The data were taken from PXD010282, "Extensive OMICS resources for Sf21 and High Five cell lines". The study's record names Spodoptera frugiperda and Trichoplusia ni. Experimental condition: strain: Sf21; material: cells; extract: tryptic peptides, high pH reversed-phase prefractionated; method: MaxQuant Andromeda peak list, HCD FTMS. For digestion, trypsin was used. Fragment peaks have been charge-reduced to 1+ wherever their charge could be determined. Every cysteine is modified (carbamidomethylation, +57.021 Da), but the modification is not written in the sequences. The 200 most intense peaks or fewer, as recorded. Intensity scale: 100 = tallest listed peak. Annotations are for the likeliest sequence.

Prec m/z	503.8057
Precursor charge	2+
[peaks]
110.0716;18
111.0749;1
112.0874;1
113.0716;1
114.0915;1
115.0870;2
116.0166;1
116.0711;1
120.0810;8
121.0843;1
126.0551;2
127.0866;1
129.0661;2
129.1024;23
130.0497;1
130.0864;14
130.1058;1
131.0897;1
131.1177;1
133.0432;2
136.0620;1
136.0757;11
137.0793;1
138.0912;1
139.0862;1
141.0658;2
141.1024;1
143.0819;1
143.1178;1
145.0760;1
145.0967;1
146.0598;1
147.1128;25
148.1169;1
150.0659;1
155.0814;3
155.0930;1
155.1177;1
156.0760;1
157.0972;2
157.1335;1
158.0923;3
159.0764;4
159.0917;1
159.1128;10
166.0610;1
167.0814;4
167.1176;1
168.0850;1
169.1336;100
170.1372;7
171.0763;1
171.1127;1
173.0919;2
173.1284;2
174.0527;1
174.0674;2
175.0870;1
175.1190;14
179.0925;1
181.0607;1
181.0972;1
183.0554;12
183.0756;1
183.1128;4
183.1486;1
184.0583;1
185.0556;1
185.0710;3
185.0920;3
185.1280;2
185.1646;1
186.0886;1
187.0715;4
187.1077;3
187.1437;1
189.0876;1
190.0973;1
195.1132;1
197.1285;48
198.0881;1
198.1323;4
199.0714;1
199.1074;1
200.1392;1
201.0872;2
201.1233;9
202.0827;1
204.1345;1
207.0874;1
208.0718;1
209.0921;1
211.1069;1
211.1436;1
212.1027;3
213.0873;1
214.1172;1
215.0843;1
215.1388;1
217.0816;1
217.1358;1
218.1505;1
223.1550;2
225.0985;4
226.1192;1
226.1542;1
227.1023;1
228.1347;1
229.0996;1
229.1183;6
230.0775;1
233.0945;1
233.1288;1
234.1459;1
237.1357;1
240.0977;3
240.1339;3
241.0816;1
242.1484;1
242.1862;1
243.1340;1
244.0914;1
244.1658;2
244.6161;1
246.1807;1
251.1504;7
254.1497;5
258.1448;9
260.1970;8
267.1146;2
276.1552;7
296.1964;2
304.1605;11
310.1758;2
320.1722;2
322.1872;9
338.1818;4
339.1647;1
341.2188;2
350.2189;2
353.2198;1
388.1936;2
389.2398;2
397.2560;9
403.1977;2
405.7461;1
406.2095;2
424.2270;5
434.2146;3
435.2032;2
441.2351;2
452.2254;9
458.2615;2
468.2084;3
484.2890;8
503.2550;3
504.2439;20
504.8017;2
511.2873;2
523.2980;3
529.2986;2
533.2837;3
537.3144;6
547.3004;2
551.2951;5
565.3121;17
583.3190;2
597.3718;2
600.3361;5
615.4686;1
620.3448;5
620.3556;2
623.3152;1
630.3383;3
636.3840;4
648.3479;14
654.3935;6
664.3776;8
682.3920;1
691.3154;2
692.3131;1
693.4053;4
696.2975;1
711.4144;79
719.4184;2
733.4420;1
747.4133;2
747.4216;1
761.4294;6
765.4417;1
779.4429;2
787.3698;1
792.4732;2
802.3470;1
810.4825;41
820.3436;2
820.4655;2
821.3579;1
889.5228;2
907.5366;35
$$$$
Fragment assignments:
* 147.1128 = y1
* 260.1970 = y2
* 397.2560 = y3
* 484.2890 = y4
* 597.3718 = y5
* 654.3935 = y6
* 711.4144 = y7
* 810.4825 = y8
* 405.7461 = y8 2+
* 907.5366 = y9
* 197.1285 = b2
* 296.1964 = b3
* 353.2198 = b4
* 747.4133 = b8
* 129.1024 = y1-H2O
* 130.0864 = y1-NH3
* 242.1862 = y2-H2O
* 636.3840 = y6-H2O
* 693.4053 = y7-H2O
* 792.4732 = y8-H2O
* 889.5228 = y9-H2O
* 169.1336 = a2
* 719.4184 = a8
* 143.1178 = internal GL-CO
* 157.0972 = internal VG
* 171.1127 = internal GL
* 173.1284 = internal LS-CO
* 183.1128 = internal LS-H2O
* 201.1233 = internal LS
* 207.0874 = internal SH-H2O
* 214.1172 = internal VGG
* 223.1550 = internal HL-CO
* 225.0985 = internal SH
* 228.1347 = internal GGL
* 240.1339 = internal GLS-H2O
* 251.1504 = internal HL
* 254.1497 = internal PVG
* 258.1448 = internal GLS
* 320.1722 = internal LSH-H2O
* 338.1818 = internal LSH
* 511.2873 = internal PVGGLS
* 110.0716 = immonium H
* 111.0749 = immonium H M+1
* 130.1058 = y1-H2O M+1
* 131.0897 = y1-NH3 M+1
* 148.1169 = y1 M+1
* 170.1372 = a2 M+1
* 198.1323 = b2 M+1
Assignment: VPVGGLSHLK
P(correct): 0.99
Elemental formula: C46H79N13O12; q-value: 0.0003